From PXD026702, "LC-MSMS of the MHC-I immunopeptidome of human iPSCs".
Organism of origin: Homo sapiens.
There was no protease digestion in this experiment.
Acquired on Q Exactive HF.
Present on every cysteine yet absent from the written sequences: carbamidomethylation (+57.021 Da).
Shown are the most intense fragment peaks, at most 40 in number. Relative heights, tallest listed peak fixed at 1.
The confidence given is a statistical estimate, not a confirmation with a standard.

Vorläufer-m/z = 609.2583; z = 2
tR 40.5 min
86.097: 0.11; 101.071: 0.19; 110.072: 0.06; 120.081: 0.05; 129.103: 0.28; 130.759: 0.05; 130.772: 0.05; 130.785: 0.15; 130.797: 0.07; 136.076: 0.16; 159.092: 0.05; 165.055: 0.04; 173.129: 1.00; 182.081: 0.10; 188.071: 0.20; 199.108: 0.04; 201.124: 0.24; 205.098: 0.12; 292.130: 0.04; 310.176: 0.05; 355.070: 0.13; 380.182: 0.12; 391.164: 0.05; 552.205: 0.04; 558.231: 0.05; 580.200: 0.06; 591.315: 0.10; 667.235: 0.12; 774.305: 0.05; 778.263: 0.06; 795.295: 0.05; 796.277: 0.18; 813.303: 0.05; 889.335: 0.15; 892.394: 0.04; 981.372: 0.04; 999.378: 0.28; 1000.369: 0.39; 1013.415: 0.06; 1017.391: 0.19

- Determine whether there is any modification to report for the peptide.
  No, none to report.

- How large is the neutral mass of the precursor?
  1216.502 Da [(m/z − 1.00728) × 2].

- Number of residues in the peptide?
  The peptide has 10 residues.

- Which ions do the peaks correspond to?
  205.098 -> y1, 558.231 -> y4, 774.305 -> y6, 889.335 -> y7, 1017.391 -> y8, 201.124 -> b2, 1013.415 -> b9, 999.378 -> y8-H2O, 1000.369 -> y8-NH3, 173.129 -> a2, 101.071 -> Q immonium, 110.072 -> H immonium, 159.092 -> W immonium

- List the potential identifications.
  TVQDESHSEW - 99%

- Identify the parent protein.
  Small ribosomal subunit protein RACK1 (RACK1, P63244), residues 141 to 150.

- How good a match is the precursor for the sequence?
  The calculated m/z comes out at 609.2571, for an error of +2.0 ppm.

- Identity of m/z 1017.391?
  The ion at m/z 1017.391 is y8, corresponding to the last 8 residues (QDESHSEW), charge 1+.